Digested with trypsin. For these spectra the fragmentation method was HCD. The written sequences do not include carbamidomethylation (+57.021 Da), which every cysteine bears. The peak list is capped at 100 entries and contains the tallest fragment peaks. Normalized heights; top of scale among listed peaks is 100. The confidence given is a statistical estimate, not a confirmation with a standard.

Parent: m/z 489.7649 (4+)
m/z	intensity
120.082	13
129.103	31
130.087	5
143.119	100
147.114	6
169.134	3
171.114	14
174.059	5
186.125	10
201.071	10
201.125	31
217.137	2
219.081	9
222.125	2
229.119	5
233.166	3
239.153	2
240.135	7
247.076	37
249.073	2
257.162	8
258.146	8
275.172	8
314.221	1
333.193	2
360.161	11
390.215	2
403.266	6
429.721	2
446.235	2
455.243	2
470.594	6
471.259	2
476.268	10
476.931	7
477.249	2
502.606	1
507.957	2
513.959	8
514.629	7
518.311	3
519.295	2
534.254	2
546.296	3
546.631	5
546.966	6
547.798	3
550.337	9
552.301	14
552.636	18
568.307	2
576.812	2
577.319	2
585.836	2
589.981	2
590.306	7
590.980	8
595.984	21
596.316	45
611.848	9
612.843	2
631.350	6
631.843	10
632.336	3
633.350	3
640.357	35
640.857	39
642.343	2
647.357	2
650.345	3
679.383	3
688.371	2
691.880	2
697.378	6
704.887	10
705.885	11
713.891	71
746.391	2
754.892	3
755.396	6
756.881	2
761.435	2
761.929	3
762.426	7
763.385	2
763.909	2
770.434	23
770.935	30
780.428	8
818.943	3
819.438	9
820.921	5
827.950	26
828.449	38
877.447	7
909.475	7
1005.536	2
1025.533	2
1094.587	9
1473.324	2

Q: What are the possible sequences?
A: GLMDIFGKGKETEFKQK (prob. 0.99)

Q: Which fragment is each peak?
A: 143.119 -> a2, 713.891 -> y12++, 596.316 -> y15+++ 13C, 640.857 -> y11++ 13C, 828.449 -> y14++ 13C, 247.076 -> internal MD, 640.357 -> y11++, 129.103 -> y1-H2O, 201.125 -> internal DI-CO, 770.935 -> y13++ 13C, 827.950 -> y14++, 770.434 -> y13++, 595.984 -> y15+++, 552.636 -> y14+++ 13C, 552.301 -> y14+++, 171.114 -> b2, 120.082 -> imm. F, 360.161 -> internal LMD, 186.125 -> internal GK, 476.268 -> y12+++, 631.843 -> y11-NH3++, 704.887 -> y12-H2O++, 219.081 -> internal MD-CO, 550.337 -> y4, 1094.587 -> y9, 819.438 -> y14-NH3++, 611.848 -> y10++, 275.172 -> y2, 257.162 -> y2-H2O, 258.146 -> y2-NH3, 780.428 -> y6, 513.959 -> y13+++, 909.475 -> y7, 762.426 -> y6-H2O, 403.266 -> y3, 631.350 -> y11-H2O++, 147.114 -> y1, 229.119 -> internal DI, 130.087 -> y1-NH3, 761.929 -> y13-NH3++, 547.798 -> y9++, 818.943 -> y14-H2O++, 679.383 -> y5, 446.235 -> y7-H2O++, 333.193 -> internal FGK, 390.215 -> internal FGKG, 519.295 -> y8++, 761.435 -> y13-H2O++, 455.243 -> y7++, 314.221 -> internal KGK